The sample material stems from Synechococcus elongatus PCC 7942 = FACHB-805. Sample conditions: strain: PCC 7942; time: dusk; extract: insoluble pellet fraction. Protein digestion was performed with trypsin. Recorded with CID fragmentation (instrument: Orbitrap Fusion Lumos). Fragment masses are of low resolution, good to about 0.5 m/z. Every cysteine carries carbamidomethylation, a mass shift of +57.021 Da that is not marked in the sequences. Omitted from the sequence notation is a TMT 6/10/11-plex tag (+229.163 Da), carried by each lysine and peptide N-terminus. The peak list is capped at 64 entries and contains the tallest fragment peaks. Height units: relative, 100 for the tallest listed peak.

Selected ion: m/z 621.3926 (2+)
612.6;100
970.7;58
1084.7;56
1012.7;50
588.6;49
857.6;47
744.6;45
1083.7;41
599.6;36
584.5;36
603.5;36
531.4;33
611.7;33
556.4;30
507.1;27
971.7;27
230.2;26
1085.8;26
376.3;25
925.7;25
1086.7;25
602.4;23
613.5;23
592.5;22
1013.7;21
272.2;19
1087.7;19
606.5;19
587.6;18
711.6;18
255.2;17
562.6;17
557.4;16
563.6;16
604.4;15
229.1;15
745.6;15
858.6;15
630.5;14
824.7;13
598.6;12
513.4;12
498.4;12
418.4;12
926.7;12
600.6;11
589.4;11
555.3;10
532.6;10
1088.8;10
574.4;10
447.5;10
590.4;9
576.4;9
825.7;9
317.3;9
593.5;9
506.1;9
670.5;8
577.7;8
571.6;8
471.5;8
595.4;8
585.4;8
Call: STLVNLIPR (confidence 99%)
Elemental formula: C53[13C]4H101N14[15N]O15
Monoisotopic mass: 1240.7706 Da
Precursor error: +0.0 ppm
Bonds covered: 7 of 8
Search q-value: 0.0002
Observed mass: 1240.771 Da
Fragment annotation:
612.6;100 [parent-18(2+)]
970.7;58 [b7]
1084.7;56 [?]
1012.7;50 [?]
588.6;49 [?]
857.6;47 [b6]
744.6;45 [b5]
1083.7;41 [?]
599.6;36 [?]
584.5;36 [?]
603.5;36 [?]
531.4;33 [b3]
611.7;33 [?]
556.4;30 [?]
507.1;27 [?]
971.7;27 [b7 13C]
230.2;26 [?]
1085.8;26 [?]
376.3;25 [?]
925.7;25 [y8]
1086.7;25 [?]
602.4;23 [?]
613.5;23 [?]
592.5;22 [?]
1013.7;21 [?]
272.2;19 [y2]
1087.7;19 [?]
606.5;19 [?]
587.6;18 [?]
711.6;18 [y6]
255.2;17 [?]
562.6;17 [?]
557.4;16 [?]
563.6;16 [?]
604.4;15 [?]
229.1;15 [?]
745.6;15 [b5 13C]
858.6;15 [b6 13C]
630.5;14 [b4]
824.7;13 [y7]
598.6;12 [?]
513.4;12 [b3-18]
498.4;12 [y4]
418.4;12 [b2]
926.7;12 [y8 13C]
600.6;11 [?]
589.4;11 [?]
555.3;10 [?]
532.6;10 [b3 13C]
1088.8;10 [?]
574.4;10 [?]
447.5;10 [?]
590.4;9 [?]
576.4;9 [?]
825.7;9 [?]
317.3;9 [b1]
593.5;9 [?]
506.1;9 [?]
670.5;8 [?]
577.7;8 [?]
571.6;8 [?]
471.5;8 [?]
595.4;8 [y5-17]
585.4;8 [?]